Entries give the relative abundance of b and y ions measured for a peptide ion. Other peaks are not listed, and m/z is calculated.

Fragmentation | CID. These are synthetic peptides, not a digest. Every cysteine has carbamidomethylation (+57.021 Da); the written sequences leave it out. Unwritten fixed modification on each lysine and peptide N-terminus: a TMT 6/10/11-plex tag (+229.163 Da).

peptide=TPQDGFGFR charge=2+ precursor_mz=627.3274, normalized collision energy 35
* (583.299;999) <y5>
* (671.356;769) <b4>
* (923.437;350) <y8>
* (331.218;240) <b1>
* (698.326;120) <y6>
* (556.329;80) <b3>
* (1079.536;80) <b8>
* (875.446;50) <b6>
* (728.378;40) <b5>
* (932.468;40) <b7>
* (322.187;30) <y2>
* (462.222;30) <y8^2+>
* (526.277;20) <y4>
* (379.209;10) <y3>
* (826.384;10) <y7>

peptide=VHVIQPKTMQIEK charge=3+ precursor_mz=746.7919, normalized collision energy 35
* (955.569;999) <y12^2+>
* (716.934;989) <y8^2+>
* (837.505;699) <y10^2+>
* (887.039;380) <y11^2+>
* (681.437;350) <b8^2+>
* (780.963;310) <y9^2+>
* (806.509;280) <b5>
* (565.366;270) <b3>
* (466.298;240) <b2>
* (329.239;230) <b1>
* (810.987;220) <b10^2+>
* (376.276;210) <y1>
* (678.450;210) <b4>
* (630.913;190) <b7^2+>
* (932.050;180) <b12^2+>
* (877.501;160) <y5>
* (867.529;130) <b11^2+>
* (1432.860;130) <y8>
* (505.318;120) <y2>
* (618.402;110) <y3>
* (978.549;110) <y6>
* (1335.807;70) <y7>
* (668.407;60) <y7^2+>

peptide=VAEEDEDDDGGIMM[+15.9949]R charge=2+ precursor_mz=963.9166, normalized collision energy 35
* (1247.511;999) <b9>
* (680.322;629) <y6>
* (1132.484;480) <b8>
* (773.388;470) <b5>
* (1017.457;410) <b7>
* (795.349;330) <y7>
* (910.376;280) <y8>
* (1154.445;210) <y10>
* (529.318;120) <b3>
* (658.361;110) <b4>
* (902.430;110) <b6>
* (1474.638;100) <b12>
* (1598.594;100) <y14>
* (329.239;80) <b1>
* (1269.472;70) <y11>
* (1398.515;60) <y12>
* (400.276;50) <b2>
* (1361.554;50) <b11>
* (1527.557;50) <y13>
* (1605.679;50) <b13>
* (1025.403;40) <y9>
* (1752.714;40) <b14>
* (1304.533;30) <b10>
* (453.195;20) <y3>
* (623.300;10) <y5>